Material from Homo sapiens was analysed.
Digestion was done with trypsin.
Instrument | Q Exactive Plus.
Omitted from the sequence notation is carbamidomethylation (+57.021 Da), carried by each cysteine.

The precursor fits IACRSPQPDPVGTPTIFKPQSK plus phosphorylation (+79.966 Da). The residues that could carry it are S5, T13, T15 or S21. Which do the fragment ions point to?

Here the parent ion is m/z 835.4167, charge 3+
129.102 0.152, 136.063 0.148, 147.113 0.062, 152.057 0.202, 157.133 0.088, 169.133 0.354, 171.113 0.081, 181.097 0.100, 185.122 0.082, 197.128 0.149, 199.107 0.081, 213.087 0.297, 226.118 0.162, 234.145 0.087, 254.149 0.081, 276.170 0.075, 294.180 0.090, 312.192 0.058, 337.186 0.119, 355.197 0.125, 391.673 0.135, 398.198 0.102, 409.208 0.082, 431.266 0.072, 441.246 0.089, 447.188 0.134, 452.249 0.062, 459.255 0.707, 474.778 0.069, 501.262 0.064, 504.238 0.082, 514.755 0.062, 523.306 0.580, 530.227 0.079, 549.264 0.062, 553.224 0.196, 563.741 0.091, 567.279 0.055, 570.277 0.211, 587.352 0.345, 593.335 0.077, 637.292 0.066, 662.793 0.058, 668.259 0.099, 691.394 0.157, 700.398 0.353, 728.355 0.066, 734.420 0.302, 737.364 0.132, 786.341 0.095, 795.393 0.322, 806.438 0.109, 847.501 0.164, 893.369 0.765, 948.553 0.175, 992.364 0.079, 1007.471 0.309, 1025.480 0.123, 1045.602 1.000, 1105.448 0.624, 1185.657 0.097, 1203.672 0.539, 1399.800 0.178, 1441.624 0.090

Looking at b7 at 893.369, b9 at 1105.448 and y11 at 1203.672, the match is with S5, not with T13. The modification must be on S5, not on T15, to fit b7 at 893.369, y9 at 1045.602 and b9 at 1105.448. Checked against y4 at 459.255, b7 at 893.369 and y9 at 1045.602: S5 fits, no fit for S21. The answer is S5, corresponding to IACRS(ph)PQPDPVGTPTIFKPQSK.

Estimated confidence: 0.99
Matched peaks:
- y1-H2O, 129.102
- y1, 147.113
- a2, 157.133
- PV-CO internal, 169.133
- TP-CO internal, 171.113
- TP-H2O internal, 181.097
- PV internal, 197.128
- TP internal, 199.107
- PD internal, 213.087
- PQ internal, 226.118
- y2, 234.145
- PVG internal, 254.149
- FK internal, 276.170
- y5++, 294.180
- PTI internal, 312.192
- PVGT internal, 355.197
- b7-H3PO4++, 398.198
- PDPV internal, 409.208
- y4-H2O, 441.246
- b7++, 447.188
- PVGTP internal, 452.249
- y4, 459.255
- y8++, 474.778
- b4, 501.262
- b9-H3PO4++, 504.238
- y9++, 523.306
- b9++, 553.224
- PDPVGT internal, 567.279
- b5-H3PO4, 570.277
- y5, 587.352
- y11-H2O++, 593.335
- b5, 668.259
- y13-H2O++, 691.394
- y13++, 700.398
- y6, 734.420
- b7-H3PO4, 795.393
- y15++, 806.438
- y7, 847.501
- b7, 893.369
- y8, 948.553
- b9-H3PO4, 1007.471
- y9, 1045.602
- b9, 1105.448
- y11-H2O, 1185.657
- y11, 1203.672
- y13, 1399.800
- b13-H2O, 1441.624